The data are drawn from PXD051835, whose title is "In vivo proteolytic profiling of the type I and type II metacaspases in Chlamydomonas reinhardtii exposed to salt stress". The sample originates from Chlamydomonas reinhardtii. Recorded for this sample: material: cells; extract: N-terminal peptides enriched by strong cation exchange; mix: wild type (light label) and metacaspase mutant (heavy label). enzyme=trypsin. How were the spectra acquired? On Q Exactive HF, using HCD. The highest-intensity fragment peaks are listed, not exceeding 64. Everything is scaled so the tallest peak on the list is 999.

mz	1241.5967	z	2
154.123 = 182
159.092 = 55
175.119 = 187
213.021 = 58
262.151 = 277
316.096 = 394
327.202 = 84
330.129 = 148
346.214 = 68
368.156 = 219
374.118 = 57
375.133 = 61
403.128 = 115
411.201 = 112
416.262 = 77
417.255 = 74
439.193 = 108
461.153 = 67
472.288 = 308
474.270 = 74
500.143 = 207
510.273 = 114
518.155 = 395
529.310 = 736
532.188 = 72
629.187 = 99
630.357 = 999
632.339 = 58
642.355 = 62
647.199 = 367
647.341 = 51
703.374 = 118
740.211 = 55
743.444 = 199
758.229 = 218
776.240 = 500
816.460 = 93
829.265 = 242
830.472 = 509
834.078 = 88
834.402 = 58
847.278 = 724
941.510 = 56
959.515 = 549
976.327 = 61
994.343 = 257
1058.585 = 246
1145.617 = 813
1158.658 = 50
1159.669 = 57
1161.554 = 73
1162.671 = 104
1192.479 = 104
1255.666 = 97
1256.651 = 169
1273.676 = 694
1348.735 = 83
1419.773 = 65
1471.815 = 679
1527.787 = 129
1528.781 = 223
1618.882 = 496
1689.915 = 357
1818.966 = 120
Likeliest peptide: QGM(ox)SDEEAFK(but)QSVESITGPISR
Reliability: good
Modifications: oxidation on M3 and butyrylation on K10
Molecular formula: C104H168N28O40S
Monoisotopic mass: 2481.1693 Da
Mass error: +3.8 ppm
Bond coverage: 15 of 21
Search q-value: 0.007
From protein: Acetohydroxy-acid reductoisomerase (CHLRE_10g434750v5, A8IAT4)
Residues: 297-318
Taxon: Chlamydomonas reinhardtii
Precursor neutral mass: 2481.179 Da
Stretches of unproven order: Q1-E6, P19-I20
Explained peaks:
154.123 = 182 none
159.092 = 55 none
175.119 = 187 y1+
213.021 = 58 none
262.151 = 277 y2+
316.096 = 394 b3-NH3+
327.202 = 84 int K(but)Q
330.129 = 148 int EEA
346.214 = 68 int FK(but)
368.156 = 219 none
374.118 = 57 int DEE
375.133 = 61 none
403.128 = 115 b4-NH3+
411.201 = 112 none
416.262 = 77 none
417.255 = 74 none
439.193 = 108 none
461.153 = 67 int SDEE
472.288 = 308 y4+
474.270 = 74 int FK(but)Q
500.143 = 207 none
510.273 = 114 none
518.155 = 395 b5-NH3+
529.310 = 736 y5+
532.188 = 72 none
629.187 = 99 none
630.357 = 999 y6+
632.339 = 58 none
642.355 = 62 none
647.199 = 367 b6-NH3+
647.341 = 51 none
703.374 = 118 none
740.211 = 55 none
743.444 = 199 y7+
758.229 = 218 none
776.240 = 500 b7-NH3+
816.460 = 93 none
829.265 = 242 none
830.472 = 509 y8+
834.078 = 88 none
834.402 = 58 none
847.278 = 724 b8-NH3+
941.510 = 56 y9-H2O+
959.515 = 549 y9+
976.327 = 61 none
994.343 = 257 b9-NH3+
1058.585 = 246 y10+
1145.617 = 813 y11+
1158.658 = 50 none
1159.669 = 57 none
1161.554 = 73 none
1162.671 = 104 none
1192.479 = 104 b10-NH3+
1255.666 = 97 y12-H2O+
1256.651 = 169 y12-NH3+
1273.676 = 694 y12+
1348.735 = 83 none
1419.773 = 65 none
1471.815 = 679 y13+
1527.787 = 129 none
1528.781 = 223 none
1618.882 = 496 y14+
1689.915 = 357 y15+
1818.966 = 120 y16+